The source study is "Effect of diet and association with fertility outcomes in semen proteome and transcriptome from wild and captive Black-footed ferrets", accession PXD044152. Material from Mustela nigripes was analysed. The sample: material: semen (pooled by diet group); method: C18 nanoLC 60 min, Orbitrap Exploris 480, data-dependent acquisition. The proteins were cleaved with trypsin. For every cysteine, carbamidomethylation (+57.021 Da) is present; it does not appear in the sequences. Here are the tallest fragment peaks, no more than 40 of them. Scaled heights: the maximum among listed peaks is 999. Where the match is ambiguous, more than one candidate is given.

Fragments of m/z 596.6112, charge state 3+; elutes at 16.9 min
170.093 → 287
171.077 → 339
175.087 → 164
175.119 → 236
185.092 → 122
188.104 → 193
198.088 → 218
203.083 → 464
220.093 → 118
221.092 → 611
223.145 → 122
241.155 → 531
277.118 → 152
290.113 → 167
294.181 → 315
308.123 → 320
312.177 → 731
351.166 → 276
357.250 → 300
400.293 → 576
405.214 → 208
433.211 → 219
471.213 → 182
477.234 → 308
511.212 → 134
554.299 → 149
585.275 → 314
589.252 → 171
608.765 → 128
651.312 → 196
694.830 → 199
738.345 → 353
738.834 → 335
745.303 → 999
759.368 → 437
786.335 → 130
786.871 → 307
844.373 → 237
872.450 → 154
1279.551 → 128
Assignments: 294.181 y2+, 554.299 y4+, 651.312 y10++, 694.830 y11++, 738.345 y12++, 786.871 y13++, 198.088 b2-H2O+, 608.765 b11-H2O++, 188.104 a2+
Proposed peptide: QSPSSPERDYSPYFK [90%]
Calculated mass: 1786.8162 Da | Measured neutral mass: 1786.812 Da | Order not shown by the fragments: Q1-S2, P6-S11, P12-Y13, F14-K15